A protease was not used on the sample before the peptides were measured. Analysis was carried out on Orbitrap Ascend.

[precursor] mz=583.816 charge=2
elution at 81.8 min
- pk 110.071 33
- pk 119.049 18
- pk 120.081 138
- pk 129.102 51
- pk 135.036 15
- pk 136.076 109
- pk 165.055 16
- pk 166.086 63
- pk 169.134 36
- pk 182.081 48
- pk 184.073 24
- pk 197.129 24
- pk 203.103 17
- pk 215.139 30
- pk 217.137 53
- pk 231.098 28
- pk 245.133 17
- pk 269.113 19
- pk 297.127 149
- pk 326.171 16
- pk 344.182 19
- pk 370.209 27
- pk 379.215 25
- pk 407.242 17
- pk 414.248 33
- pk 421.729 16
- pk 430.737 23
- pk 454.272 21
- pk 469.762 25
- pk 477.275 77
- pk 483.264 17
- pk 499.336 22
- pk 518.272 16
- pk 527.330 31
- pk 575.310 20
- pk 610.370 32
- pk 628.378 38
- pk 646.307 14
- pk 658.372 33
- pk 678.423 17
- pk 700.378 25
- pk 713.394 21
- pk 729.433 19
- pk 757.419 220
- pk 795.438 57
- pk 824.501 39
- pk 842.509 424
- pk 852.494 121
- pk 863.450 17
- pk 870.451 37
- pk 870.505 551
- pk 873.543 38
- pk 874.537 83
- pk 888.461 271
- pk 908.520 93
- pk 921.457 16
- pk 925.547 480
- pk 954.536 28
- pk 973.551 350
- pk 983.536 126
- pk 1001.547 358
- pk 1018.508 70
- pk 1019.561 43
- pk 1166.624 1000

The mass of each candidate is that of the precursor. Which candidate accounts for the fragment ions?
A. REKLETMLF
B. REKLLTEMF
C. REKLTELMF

REKLTELMF, listed as C.

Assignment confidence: 99%
Fragment ions: y1 166.086 | y2 297.127 | b3 414.248 | b4 527.330 | b5 628.378 | b6 757.419 | b6(2+) 379.215 | b7 870.505 | b8 1001.547 | b5-H2O 610.370 | b6-H2O(2+) 370.209 | b7-H2O 852.494 | b8-H2O 983.536 | a4 499.336 | a7 842.509 | a8 973.551 | p 1166.624 | int LTE-H2O 326.171 | int LTE 344.182 | imm. F 120.081